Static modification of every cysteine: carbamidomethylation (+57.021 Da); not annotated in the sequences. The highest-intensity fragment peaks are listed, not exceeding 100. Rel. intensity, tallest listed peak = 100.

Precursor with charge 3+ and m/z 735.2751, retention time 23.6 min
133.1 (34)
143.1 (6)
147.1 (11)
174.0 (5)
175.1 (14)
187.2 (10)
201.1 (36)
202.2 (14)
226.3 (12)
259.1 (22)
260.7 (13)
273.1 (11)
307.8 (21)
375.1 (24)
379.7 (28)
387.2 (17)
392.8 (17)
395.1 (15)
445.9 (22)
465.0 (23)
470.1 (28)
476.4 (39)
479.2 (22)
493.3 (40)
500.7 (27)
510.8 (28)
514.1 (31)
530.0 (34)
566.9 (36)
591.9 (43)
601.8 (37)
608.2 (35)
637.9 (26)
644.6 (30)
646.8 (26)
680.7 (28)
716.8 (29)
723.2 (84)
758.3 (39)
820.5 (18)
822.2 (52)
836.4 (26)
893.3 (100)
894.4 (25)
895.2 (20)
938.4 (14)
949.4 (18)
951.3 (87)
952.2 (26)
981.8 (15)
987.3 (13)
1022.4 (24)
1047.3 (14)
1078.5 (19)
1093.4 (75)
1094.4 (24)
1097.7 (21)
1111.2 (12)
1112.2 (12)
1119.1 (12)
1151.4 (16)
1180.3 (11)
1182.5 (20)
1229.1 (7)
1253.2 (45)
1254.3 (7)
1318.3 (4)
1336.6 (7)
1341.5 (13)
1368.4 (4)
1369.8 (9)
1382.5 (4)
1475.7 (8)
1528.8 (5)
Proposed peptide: M(ox)CRDQDECAEGLDDCASR
Certainty: very strong, 99%
Chemical formula: C80H130N28O37S4; Precursor mass error: +0.0 ppm; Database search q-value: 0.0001; Neutral mass: 2202.803 Da
Fragment assignments:
175.1  y1
476.4  b7++
493.3  y4
591.9  b9++
608.2  y5
723.2  y6
822.2  b6
836.4  y7
893.3  y8
894.4  y8 iso1
949.4  y16++
951.3  b7
952.2  b7 iso1
1022.4  y9
1093.4  y10
1094.4  y10 iso1
1111.2  b8
1182.5  b9
1368.4  b11
1382.5  y12

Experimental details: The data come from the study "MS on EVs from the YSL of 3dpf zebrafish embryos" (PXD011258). The specimen is from Danio rerio. Experimental condition: material: extracellular vesicles. Peptides were produced with trypsin as the protease. Fragmentation by HCD; spectra measured on LTQ Orbitrap. Fragment masses are of low resolution, good to about 0.5 m/z.